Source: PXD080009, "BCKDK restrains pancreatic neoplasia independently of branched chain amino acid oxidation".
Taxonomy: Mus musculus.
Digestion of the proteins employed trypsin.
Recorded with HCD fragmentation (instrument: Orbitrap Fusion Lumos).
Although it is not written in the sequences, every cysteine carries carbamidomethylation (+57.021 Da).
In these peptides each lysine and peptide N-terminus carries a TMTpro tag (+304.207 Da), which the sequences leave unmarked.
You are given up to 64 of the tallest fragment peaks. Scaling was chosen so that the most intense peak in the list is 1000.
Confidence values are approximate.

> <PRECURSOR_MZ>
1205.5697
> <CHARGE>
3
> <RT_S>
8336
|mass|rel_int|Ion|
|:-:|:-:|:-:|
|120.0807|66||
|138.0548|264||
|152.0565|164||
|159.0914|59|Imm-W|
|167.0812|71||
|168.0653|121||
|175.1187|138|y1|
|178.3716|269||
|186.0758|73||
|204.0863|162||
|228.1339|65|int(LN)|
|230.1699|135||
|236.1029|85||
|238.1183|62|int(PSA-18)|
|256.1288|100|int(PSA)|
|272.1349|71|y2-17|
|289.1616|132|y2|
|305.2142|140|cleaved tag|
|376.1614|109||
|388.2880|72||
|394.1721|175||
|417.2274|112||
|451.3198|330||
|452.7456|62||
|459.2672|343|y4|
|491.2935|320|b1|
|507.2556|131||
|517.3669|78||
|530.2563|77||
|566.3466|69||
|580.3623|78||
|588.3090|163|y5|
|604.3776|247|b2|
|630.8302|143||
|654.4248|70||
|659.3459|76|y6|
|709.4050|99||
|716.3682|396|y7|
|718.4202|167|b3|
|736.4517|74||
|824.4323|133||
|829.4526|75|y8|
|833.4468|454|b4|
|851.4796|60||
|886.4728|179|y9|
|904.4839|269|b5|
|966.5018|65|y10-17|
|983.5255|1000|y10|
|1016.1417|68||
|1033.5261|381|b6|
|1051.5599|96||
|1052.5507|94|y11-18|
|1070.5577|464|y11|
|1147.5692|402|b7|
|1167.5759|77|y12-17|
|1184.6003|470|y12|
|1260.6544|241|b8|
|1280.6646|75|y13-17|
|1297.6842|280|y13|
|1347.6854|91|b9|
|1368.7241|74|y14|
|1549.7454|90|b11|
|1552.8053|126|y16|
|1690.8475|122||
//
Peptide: WLNDAENLSSDSTASS[Phospho]PSALNSPGLGAEGLNR
Confidence in the match: 0.65
Other contenders: WLNDAENLSSDSTAS[Phospho]SPSALNSPGLGAEGLNR (prob. 0.15); WLNDAENLSSDS[Phospho]TASSPSALNSPGLGAEGLNR (prob. 0.10); WLNDAENLSSDST[Phospho]ASSPSALNSPGLGAEGLNR (prob. 0.05)
Protein match: POU domain, class 2, transcription factor 1 (Pou2f1, P25425); Residues: 350-381; Precursor neutral mass: 3613.687 Da